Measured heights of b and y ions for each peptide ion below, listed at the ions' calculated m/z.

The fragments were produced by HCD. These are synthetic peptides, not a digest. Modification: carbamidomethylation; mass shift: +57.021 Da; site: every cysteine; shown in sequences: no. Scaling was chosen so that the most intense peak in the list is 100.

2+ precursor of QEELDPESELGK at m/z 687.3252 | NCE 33
BEGIN PEAKS
{147.113, 5.8%} (y1)
{204.134, 18.4%} (y2)
{258.108, 12.7%} (b2)
{317.218, 14.6%} (y3)
{380.198, 12.7%} (y7^2+)
{387.151, 9.4%} (b3)
{437.711, 1.1%} (y8^2+)
{446.261, 4.8%} (y4)
{500.235, 1.0%} (b4)
{533.293, 16.4%} (y5)
{615.262, 1.7%} (b5)
{662.336, 4.8%} (y6)
{759.388, 100.0%} (y7)
{874.415, 27.7%} (y8)
{987.499, 10.3%} (y9)
{1116.542, 11.1%} (y10)
{1227.538, 0.8%} (b11)
{1245.584, 2.1%} (y11)
END PEAKS

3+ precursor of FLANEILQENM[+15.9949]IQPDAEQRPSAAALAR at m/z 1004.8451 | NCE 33
BEGIN PEAKS
{175.119, 48.3%} (y1)
{246.156, 6.4%} (y2)
{261.160, 36.7%} (b2)
{332.197, 7.3%} (b3)
{520.802, 24.2%} (y10^2+)
{575.282, 14.5%} (b5)
{620.841, 100.0%} (y12^2+)
{678.355, 10.5%} (y13^2+)
{688.366, 6.1%} (b6)
{726.881, 70.2%} (y14^2+)
{756.436, 37.4%} (y8)
{790.911, 21.1%} (y15^2+)
{847.453, 20.7%} (y16^2+)
{920.970, 6.0%} (y17^2+)
{977.992, 13.2%} (y18^2+)
{1040.596, 8.5%} (y10)
{1042.513, 17.3%} (y19^2+)
{1058.552, 4.8%} (b9)
{1106.542, 16.3%} (y20^2+)
{1163.084, 26.8%} (y21^2+)
{1219.626, 8.8%} (y22^2+)
{1240.676, 14.2%} (y12)
{1452.755, 5.5%} (y14)
END PEAKS

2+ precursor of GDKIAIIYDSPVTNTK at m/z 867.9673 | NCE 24
BEGIN PEAKS
{147.113, 1.2%} (y1)
{248.160, 5.6%} (y2)
{301.151, 10.5%} (b3)
{362.203, 6.5%} (y3)
{414.235, 45.3%} (b4)
{463.251, 12.5%} (y4)
{485.272, 43.2%} (b5)
{598.356, 79.1%} (b6)
{659.372, 17.4%} (y6)
{711.440, 65.5%} (b7)
{746.404, 34.4%} (y7)
{781.943, 17.6%} (y14^2+)
{839.457, 1.1%} (y15^2+)
{861.431, 39.2%} (y8)
{874.503, 18.5%} (b8)
{989.530, 19.0%} (b9)
{1024.495, 100.0%} (y9)
{1076.562, 9.5%} (b10)
{1137.579, 91.8%} (y10)
{1250.663, 46.5%} (y11)
{1272.683, 7.4%} (b12)
{1321.700, 49.2%} (y12)
{1373.731, 2.0%} (b13)
{1434.784, 11.7%} (y13)
{1487.774, 2.0%} (b14)
END PEAKS

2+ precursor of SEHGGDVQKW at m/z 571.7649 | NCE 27
BEGIN PEAKS
{205.097, 16.6%} (y1)
{217.082, 4.4%} (b2)
{333.192, 32.5%} (y2)
{341.643, 1.3%} (b7^2+)
{354.141, 25.7%} (b3)
{405.672, 3.0%} (b8^2+)
{411.162, 6.8%} (b4)
{463.728, 100.0%} (y8^2+)
{468.184, 2.2%} (b5)
{469.720, 11.3%} (b9^2+)
{528.249, 3.9%} (y9^2+)
{560.319, 8.6%} (y4)
{583.211, 23.2%} (b6)
{675.346, 1.7%} (y5)
{682.279, 41.6%} (b7)
{732.367, 6.1%} (y6)
{789.389, 32.9%} (y7)
{810.338, 94.7%} (b8)
{926.448, 9.3%} (y8)
{938.433, 20.1%} (b9)
END PEAKS

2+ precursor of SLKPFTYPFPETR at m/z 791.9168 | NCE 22
BEGIN PEAKS
{175.119, 1.4%} (y1)
{201.123, 4.2%} (b2)
{276.167, 12.4%} (y2)
{329.218, 17.7%} (b3)
{426.271, 2.7%} (b4)
{502.262, 5.1%} (y4)
{573.340, 3.8%} (b5)
{627.811, 16.9%} (y10^2+)
{649.330, 1.1%} (y5)
{674.387, 6.0%} (b6)
{691.859, 45.3%} (y11^2+)
{746.383, 25.7%} (y6)
{748.401, 1.5%} (y12^2+)
{837.451, 11.2%} (b7)
{909.446, 10.1%} (y7)
{1010.494, 6.3%} (y8)
{1081.572, 2.2%} (b9)
{1157.563, 3.4%} (y9)
{1254.615, 100.0%} (y10)
{1307.667, 4.8%} (b11)
{1382.710, 1.3%} (y11)
END PEAKS

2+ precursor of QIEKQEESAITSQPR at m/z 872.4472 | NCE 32
BEGIN PEAKS
{175.119, 11.5%} (y1)
{242.150, 12.7%} (b2)
{272.172, 27.4%} (y2)
{371.193, 11.5%} (b3)
{400.230, 9.8%} (y3)
{487.262, 22.7%} (y4)
{588.310, 55.0%} (y5)
{627.346, 3.0%} (b5)
{687.355, 41.1%} (y12^2+)
{701.394, 26.9%} (y6)
{751.876, 38.9%} (y13^2+)
{772.431, 26.9%} (y7)
{808.418, 10.8%} (y14^2+)
{859.463, 68.3%} (y8)
{988.506, 57.6%} (y9)
{1117.548, 100.0%} (y10)
{1156.584, 3.1%} (b10)
{1245.607, 89.0%} (y11)
{1373.702, 30.4%} (y12)
{1502.745, 21.1%} (y13)
END PEAKS

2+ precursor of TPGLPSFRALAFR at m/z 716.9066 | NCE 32
BEGIN PEAKS
{175.119, 100.0%} (y1)
{199.108, 24.4%} (b2)
{256.129, 91.8%} (b3)
{322.187, 9.5%} (y2)
{369.213, 45.4%} (b4)
{393.224, 8.6%} (y3)
{440.761, 4.5%} (y7^2+)
{506.309, 4.3%} (y4)
{532.804, 42.4%} (y9^2+)
{577.346, 14.9%} (y5)
{589.346, 11.7%} (y10^2+)
{617.856, 27.0%} (y11^2+)
{666.383, 76.1%} (y12^2+)
{700.366, 3.4%} (b7)
{856.468, 5.7%} (b8)
{967.547, 2.9%} (y8)
{1040.589, 4.5%} (b10)
{1064.600, 30.0%} (y9)
{1111.626, 7.3%} (b11)
{1234.705, 4.0%} (y11)
{1258.694, 28.5%} (b12)
END PEAKS

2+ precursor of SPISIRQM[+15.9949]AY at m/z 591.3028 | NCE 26
BEGIN PEAKS
{182.081, 40.8%} (y1)
{185.092, 30.6%} (b2)
{253.118, 9.5%} (y2)
{298.176, 24.9%} (b3)
{385.208, 12.3%} (b4)
{465.247, 20.5%} (b8^2+)
{499.260, 11.9%} (y8^2+)
{500.766, 24.5%} (b9^2+)
{547.787, 32.3%} (y9^2+)
{684.313, 23.8%} (y5)
{782.452, 7.9%} (b7)
{797.397, 25.7%} (y6)
{884.429, 100.0%} (y7)
{929.487, 12.3%} (b8)
{997.514, 37.9%} (y8)
{1000.524, 10.5%} (b9)
END PEAKS

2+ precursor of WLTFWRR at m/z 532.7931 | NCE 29
BEGIN PEAKS
{175.119, 100.0%} (y1)
{300.171, 39.1%} (b2)
{332.688, 5.2%} (y4^2+)
{383.211, 31.2%} (y5^2+)
{401.218, 16.5%} (b3)
{439.753, 36.2%} (y6^2+)
{517.299, 17.0%} (y3)
{664.368, 22.8%} (y4)
{765.415, 66.9%} (y5)
{878.500, 18.4%} (y6)
{890.467, 47.9%} (b6)
END PEAKS

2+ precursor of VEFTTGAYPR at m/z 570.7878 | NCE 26
BEGIN PEAKS
{175.119, 2.1%} (y1)
{229.118, 77.1%} (b2)
{272.172, 10.5%} (y2)
{332.674, 2.5%} (y6^2+)
{376.187, 8.7%} (b3)
{383.198, 1.5%} (y7^2+)
{435.235, 9.3%} (y3)
{456.732, 6.1%} (y8^2+)
{477.234, 5.0%} (b4)
{506.272, 6.5%} (y4)
{563.294, 36.4%} (y5)
{578.282, 1.3%} (b5)
{664.341, 44.6%} (y6)
{706.341, 1.5%} (b7)
{765.389, 49.6%} (y7)
{912.457, 100.0%} (y8)
{1041.500, 11.2%} (y9)
END PEAKS

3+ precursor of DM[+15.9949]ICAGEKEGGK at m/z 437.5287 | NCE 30
BEGIN PEAKS
{147.113, 100.0%} (y1)
{204.134, 7.4%} (y2)
{261.156, 35.2%} (y3)
{263.070, 35.7%} (b2)
{352.682, 5.4%} (y7^2+)
{388.201, 7.2%} (y8^2+)
{390.198, 21.8%} (y4)
{468.216, 85.0%} (y9^2+)
{524.758, 62.0%} (y10^2+)
{704.357, 36.5%} (y7)
{775.394, 36.7%} (y8)
{935.425, 16.9%} (y9)
END PEAKS

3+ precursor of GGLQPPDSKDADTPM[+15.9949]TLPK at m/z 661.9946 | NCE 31
BEGIN PEAKS
{115.050, 0.5%} (b2)
{147.113, 4.2%} (y1)
{228.134, 32.7%} (b3)
{244.166, 32.0%} (y2)
{351.696, 4.8%} (y6^2+)
{356.193, 10.3%} (b4)
{357.250, 1.5%} (y3)
{402.220, 1.2%} (y7^2+)
{453.246, 1.0%} (b5)
{458.297, 2.3%} (y4)
{660.329, 3.2%} (y12^2+)
{702.385, 8.9%} (y6)
{717.843, 1.2%} (y13^2+)
{766.369, 11.4%} (y14^2+)
{803.433, 5.6%} (y7)
{814.895, 100.0%} (y15^2+)
{870.909, 10.0%} (b17^2+)
{918.460, 2.9%} (y8)
{989.497, 3.1%} (y9)
{1104.524, 3.0%} (y10)
END PEAKS